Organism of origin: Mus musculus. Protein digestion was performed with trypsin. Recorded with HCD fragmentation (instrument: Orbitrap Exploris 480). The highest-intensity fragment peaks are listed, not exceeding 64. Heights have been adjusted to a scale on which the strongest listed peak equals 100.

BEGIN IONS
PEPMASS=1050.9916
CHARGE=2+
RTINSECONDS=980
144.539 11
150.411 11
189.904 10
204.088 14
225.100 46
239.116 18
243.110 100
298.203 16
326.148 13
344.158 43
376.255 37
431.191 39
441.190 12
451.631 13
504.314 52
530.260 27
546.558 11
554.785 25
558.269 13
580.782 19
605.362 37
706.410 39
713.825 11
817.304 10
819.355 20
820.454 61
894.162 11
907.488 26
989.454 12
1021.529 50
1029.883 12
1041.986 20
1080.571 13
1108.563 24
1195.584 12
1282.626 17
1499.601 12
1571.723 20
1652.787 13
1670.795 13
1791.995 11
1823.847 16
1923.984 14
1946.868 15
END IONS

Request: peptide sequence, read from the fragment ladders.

The neutral mass calculated from the precursor m/z 1050.9916 and charge 2+ is 2099.969 Da.

Reading from the C-terminal end, the y series starts at water plus a proton (19.018):
y2 243.110: +224.092 = possibly H + S
y3 344.158: +101.048 = T
y4 431.191: +87.033 = S
y5 530.260: +99.069 = V
y? 819.355: +289.095 = possibly C + W
Interval from the last y ion to the full peptide (MH+): 1281.62 = residues not identified by this step

The b series is read from the N-terminus and starts from a proton (1.007):
b1 376.255: +375.248 = A with the terminal +304.21
b2 504.314: +128.059 = Q
b3 605.362: +101.048 = T
b4 706.410: +101.048 = T
b5 820.454: +114.044 = N
b6 907.488: +87.034 = S
b7 1021.529: +114.041 = N
b8 1108.563: +87.034 = S
b10 1282.626: +174.063 = possibly A + C, or S + S
b? 1571.723: +289.097 = possibly C + W
b? 1670.795: +99.072 = V

Sequence with mass gaps: [TMTpro]-AQTTNSNS[174.063 Da][289.097 Da]VST[224.092 Da].

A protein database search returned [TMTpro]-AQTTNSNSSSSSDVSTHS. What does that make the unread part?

SS weighs 174.064, for the gap of 174.063.
SSD weighs 289.091, for the gap of 289.097.
HS weighs 224.091, for the gap of 224.092.
The whole peptide comes to 2099.953 Da, against 2099.969 measured.

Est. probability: 99%
Peaks accounted for: 243.11 -> y(2), 344.16 -> y(3), 431.19 -> y(4), 530.26 -> y(5), 819.36 -> y(8), 376.26 -> b(1), 504.31 -> b(2), 605.36 -> b(3), 706.41 -> b(4), 820.45 -> b(5), 907.49 -> b(6), 1021.53 -> b(7), 1108.56 -> b(8), 1282.63 -> b(10), 1571.72 -> b(13), 1670.80 -> b(14), 225.10 -> y(2)-H2O, 326.15 -> y(3)-H2O, 1652.79 -> b(14)-H2O, 1080.57 -> a(8), 1041.99 -> precursor-H2O^2, 239.12 -> internal TH